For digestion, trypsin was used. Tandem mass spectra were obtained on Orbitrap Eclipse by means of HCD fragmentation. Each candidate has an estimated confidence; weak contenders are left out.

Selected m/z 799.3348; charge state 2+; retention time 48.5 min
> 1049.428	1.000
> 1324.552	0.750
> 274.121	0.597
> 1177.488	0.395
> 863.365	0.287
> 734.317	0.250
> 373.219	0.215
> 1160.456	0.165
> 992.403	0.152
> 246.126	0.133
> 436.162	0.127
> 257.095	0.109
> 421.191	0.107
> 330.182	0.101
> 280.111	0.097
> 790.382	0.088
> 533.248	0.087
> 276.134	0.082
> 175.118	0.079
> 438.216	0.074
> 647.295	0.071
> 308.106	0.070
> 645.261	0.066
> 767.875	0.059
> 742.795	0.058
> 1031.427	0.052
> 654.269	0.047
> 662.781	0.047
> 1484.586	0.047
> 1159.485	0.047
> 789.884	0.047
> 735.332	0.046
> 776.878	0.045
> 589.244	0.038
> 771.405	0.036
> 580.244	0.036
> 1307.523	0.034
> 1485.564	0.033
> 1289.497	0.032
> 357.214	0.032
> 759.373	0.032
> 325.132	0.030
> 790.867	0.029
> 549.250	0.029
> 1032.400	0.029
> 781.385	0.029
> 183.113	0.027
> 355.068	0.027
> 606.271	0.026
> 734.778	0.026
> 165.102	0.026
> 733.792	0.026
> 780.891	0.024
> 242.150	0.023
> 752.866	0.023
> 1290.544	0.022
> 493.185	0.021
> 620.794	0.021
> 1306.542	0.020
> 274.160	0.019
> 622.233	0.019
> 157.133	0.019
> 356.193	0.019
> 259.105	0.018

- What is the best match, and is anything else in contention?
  {"IC[+57.0215]FQGEESNC[+57.0215]PTR": "99%"}

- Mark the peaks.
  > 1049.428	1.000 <y9>
> 1324.552	0.750 <y11>
> 274.121	0.597 <b2>
> 1177.488	0.395 <y10>
> 863.365	0.287 <y7>
> 734.317	0.250 <y6>
> 373.219	0.215 <y3>
> 1160.456	0.165 <y10-NH3>
> 992.403	0.152 <y8>
> 246.126	0.133 <a2>
> 436.162	0.127 <int(C[+57.0215]FQ)>
> 257.095	0.109 <?>
> 421.191	0.107 <b3>
> 330.182	0.101 <?>
> 280.111	0.097 <int(C[+57.0215]F-CO)>
> 790.382	0.088 <?>
> 533.248	0.087 <y4>
> 276.134	0.082 <int(FQ)>
> 175.118	0.079 <y1>
> 438.216	0.074 <?>
> 647.295	0.071 <y5>
> 308.106	0.070 <int(C[+57.0215]F)>
> 645.261	0.066 <?>
> 767.875	0.059 <?>
> 742.795	0.058 <y12++>
> 1031.427	0.052 <y9-H2O>
> 654.269	0.047 <y11-NH3++>
> 662.781	0.047 <y11++>
> 1484.586	0.047 <y12>
> 1159.485	0.047 <y10-H2O>
> 789.884	0.047 <?>
> 735.332	0.046 <?>
> 776.878	0.045 <?>
> 589.244	0.038 <y10++>
> 771.405	0.036 <?>
> 580.244	0.036 <y10-H2O++>
> 1307.523	0.034 <y11-NH3>
> 1485.564	0.033 <?>
> 1289.497	0.032 <?>
> 357.214	0.032 <?>
> 759.373	0.032 <?>
> 325.132	0.030 <?>
> 790.867	0.029 <?>
> 549.250	0.029 <b4>
> 1032.400	0.029 <y9-NH3>
> 781.385	0.029 <?>
> 183.113	0.027 <?>
> 355.068	0.027 <?>
> 606.271	0.026 <b5>
> 734.778	0.026 <?>
> 165.102	0.026 <?>
> 733.792	0.026 <y12-H2O++>
> 780.891	0.024 <?>
> 242.150	0.023 <?>
> 752.866	0.023 <?>
> 1290.544	0.022 <?>
> 493.185	0.021 <int(C[+57.0215]FQG)>
> 620.794	0.021 <?>
> 1306.542	0.020 <y11-H2O>
> 274.160	0.019 <?>
> 622.233	0.019 <?>
> 157.133	0.019 <?>
> 356.193	0.019 <y3-NH3>
> 259.105	0.018 <?>

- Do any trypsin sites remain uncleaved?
  Missed sites: 0.

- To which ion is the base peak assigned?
  m/z 1049.428 is labelled y9, which refers to the last 9 residues (GEESNCPTR), charge 1+.

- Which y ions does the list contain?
  y1, y3, y4, y5, y6, y7, y8, y9, y10, y11 and y12.

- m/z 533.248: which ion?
  m/z 533.248 is y4: the last 4 residues (CPTR), charge 1+.